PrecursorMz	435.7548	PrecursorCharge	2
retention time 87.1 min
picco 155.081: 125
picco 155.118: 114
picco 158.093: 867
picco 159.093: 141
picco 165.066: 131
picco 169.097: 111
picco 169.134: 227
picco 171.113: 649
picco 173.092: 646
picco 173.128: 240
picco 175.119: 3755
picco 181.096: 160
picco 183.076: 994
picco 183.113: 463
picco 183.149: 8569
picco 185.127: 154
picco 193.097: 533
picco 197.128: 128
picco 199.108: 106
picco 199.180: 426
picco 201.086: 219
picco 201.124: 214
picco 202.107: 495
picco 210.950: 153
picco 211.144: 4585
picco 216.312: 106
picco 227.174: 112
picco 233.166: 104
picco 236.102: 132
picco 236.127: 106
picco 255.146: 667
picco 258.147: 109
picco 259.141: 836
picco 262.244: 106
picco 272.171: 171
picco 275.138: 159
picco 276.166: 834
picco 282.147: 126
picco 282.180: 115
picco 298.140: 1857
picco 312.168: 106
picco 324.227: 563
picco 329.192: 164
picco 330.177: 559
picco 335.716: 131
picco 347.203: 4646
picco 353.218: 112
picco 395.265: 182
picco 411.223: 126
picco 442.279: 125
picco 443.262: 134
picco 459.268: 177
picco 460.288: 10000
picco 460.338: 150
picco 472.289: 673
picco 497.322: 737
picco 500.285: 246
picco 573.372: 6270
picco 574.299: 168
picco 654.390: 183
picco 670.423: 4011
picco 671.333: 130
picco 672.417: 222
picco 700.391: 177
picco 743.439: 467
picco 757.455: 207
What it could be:
#1 (fo)-TAPLIATR, 0.90
PTMs: formylation on the N-terminus
Elemental formula: C38H67N11O12
Calculated monoisotopic mass: 869.4971 Da
Error: -2.3 ppm
Intensity explained: 84%
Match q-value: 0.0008
Precursor neutral mass: 869.495 Da
Peak annotations: 158.093 -> y1-NH3; 169.097 -> internal-AP; 173.092 -> a2; 175.119 -> y1; 183.076 -> b2-H2O; 183.149 -> internal-PL-CO; 185.127 -> internal-IA; 199.180 -> internal-LI-CO; 201.086 -> b2; 211.144 -> internal-PL; 227.174 -> internal-LI; 259.141 -> y2-NH3; 276.166 -> y2; 282.180 -> internal-APL; 298.140 -> b3; 324.227 -> internal-PLI; 329.192 -> y3-H2O; 330.177 -> y3-NH3; 335.716 -> y6++; 347.203 -> y3; 395.265 -> internal-APLI; 411.223 -> b4; 442.279 -> y4-H2O; 443.262 -> y4-NH3; 460.288 -> y4; 573.372 -> y5; 670.423 -> y6

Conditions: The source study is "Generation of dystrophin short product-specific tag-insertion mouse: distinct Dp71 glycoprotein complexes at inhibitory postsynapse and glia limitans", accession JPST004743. Source organism: Mus musculus. The study built a mouse with a hemagglutinin (HA) tag inserted specifically into the short dystrophin product Dp71, to follow native Dp71 expression in the brain. Anti-HA pull-downs were used to find Dp71 binding partners in synaptic and glial complexes. The one run deposited comes from the tag-insertion (transgenic) mouse. Cleaved with trypsin. Note that the data were acquired on Q Exactive with HCD fragmentation.